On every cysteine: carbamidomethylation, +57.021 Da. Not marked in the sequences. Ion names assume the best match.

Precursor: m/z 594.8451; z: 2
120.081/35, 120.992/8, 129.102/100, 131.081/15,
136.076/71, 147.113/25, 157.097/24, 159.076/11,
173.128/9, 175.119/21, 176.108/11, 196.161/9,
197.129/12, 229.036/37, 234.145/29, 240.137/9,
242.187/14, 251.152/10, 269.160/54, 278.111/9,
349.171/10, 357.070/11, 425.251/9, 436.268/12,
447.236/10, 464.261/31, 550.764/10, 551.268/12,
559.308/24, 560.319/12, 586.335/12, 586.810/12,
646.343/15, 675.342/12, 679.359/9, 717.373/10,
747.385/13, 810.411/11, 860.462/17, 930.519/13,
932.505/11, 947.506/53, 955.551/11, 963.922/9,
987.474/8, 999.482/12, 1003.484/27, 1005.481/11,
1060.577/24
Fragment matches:
y1	147.113
y2	234.145
y3	349.171
y5	559.308
y6	646.343
y7	747.385
y8	860.462
y9	947.506
y10	1060.577
b2	242.187
b9	955.551
y1-18	129.102
parent-17^2	586.335
Hits:
- KLSLTSPLN(deam)SK | almost certain
Modified residues: deamidation on N9; Chemical formula: C52H93N13O18; Calculated mass: 1187.6762 Da; Precursor mass error: -0.4 ppm; Intensity explained: 37%; Backbone bonds with an ion: 9 of 10; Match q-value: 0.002; Protein: Ras-specific guanine nucleotide-releasing factor 2 (RASGRF2, O14827); Position in protein: 744-754; Protein's organism: Homo sapiens; Residues the ladder does not order: P7-L8

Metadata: The sample comes from Homo sapiens. Sample conditions: material: frontal cortex; clinical group: Alzheimer's disease. The digesting enzyme was trypsin. Instrument used: Orbitrap Eclipse. Fragmentation used: HCD.